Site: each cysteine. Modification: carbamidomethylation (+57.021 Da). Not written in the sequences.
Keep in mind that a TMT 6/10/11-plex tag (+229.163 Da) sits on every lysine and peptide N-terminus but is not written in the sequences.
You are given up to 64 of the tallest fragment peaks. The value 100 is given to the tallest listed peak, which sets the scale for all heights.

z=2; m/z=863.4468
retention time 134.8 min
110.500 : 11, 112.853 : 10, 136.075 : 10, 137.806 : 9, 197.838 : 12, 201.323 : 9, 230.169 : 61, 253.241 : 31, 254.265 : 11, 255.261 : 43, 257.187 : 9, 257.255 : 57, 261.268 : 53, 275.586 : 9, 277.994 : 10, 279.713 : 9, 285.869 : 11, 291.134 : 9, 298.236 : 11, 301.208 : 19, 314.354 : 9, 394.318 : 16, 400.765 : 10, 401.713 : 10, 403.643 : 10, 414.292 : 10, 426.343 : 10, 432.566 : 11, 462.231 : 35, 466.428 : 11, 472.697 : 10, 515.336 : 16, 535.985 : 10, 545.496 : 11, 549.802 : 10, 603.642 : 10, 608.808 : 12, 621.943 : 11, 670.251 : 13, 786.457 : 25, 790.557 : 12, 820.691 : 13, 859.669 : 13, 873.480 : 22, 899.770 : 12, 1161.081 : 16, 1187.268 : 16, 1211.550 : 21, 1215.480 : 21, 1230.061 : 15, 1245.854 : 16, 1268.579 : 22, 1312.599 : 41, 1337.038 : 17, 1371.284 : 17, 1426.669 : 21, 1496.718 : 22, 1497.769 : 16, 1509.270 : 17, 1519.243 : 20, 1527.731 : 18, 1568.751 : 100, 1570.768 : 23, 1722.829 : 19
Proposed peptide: ALTAAESYIDTEGR
Probability correct: 90%
PTMs: only the fixed ones | Theoretical neutral mass: 1724.8784 Da | Share of listed intensity explained: 22% | Backbone bonds with an ion: 6 of 13 | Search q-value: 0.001 | Source protein: Laminin, gamma 1 (MGAL_10B079776, A0A8B6GPC6) | Protein positions: 1172-1185 | Protein's organism: Mytilus galloprovincialis | Stretches of unproven order: A4-E6, Y8-D10, T11-R14
Peak assignments: 136.08 [immonium Y]; 230.17 [whole tag]; 301.21 [b1]; 414.29 [b2]; 462.23 [y4]; 515.34 [b3]; 786.46 [b6]; 873.48 [b7]; 1211.55 [y11]; 1312.60 [y12]

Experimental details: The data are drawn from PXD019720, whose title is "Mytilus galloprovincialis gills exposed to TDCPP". The material is from Mytilus galloprovincialis. Recorded for this sample: run type: fraction series; material: gills; mixed conditions: control, solvent control (acetone) and TDCPP 10 µg/L at 7 and 28 days; extract: high pH reversed-phase peptide fraction; fraction: fraction 2. Enzyme used for proteolysis: trypsin. Source instrument: LTQ Orbitrap Elite.